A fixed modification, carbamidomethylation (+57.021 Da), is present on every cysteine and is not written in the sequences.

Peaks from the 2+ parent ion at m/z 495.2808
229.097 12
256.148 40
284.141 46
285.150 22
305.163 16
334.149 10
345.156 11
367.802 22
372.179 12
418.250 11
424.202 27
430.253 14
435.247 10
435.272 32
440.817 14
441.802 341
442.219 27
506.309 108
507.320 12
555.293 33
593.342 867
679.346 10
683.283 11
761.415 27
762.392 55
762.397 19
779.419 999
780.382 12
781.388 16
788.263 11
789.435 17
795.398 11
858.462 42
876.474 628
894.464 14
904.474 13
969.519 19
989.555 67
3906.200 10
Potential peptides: {"LPWSALFR": "fairly high"}
Formula: C49H72N12O10
Calculated monoisotopic mass: 988.5494 Da
Mass error: -2.4 ppm
Intensity explained: 80%
Bond coverage: 5 of 7
Measured neutral mass: 988.547 Da
Annotation: 284.141 PW internal, 305.163 y2-NH3+, 345.156 WSA internal, 418.250 y3-NH3+, 435.272 y3+, 506.309 y4+, 555.293 b5+, 593.342 y5+, 761.415 y6-H2O+, 762.392 y6-NH3+, 779.419 y6+, 858.462 y7-H2O+, 876.474 y7+, 989.555 p+

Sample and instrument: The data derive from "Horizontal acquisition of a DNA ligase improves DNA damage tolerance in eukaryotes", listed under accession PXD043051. The sample analysed here came from Adineta vaga. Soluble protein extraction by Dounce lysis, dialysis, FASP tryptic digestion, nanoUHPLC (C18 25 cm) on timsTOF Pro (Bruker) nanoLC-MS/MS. Experimental condition: material: whole animal soluble protein extract. Enzyme used for proteolysis: trypsin. The instrument was timsTOF Pro.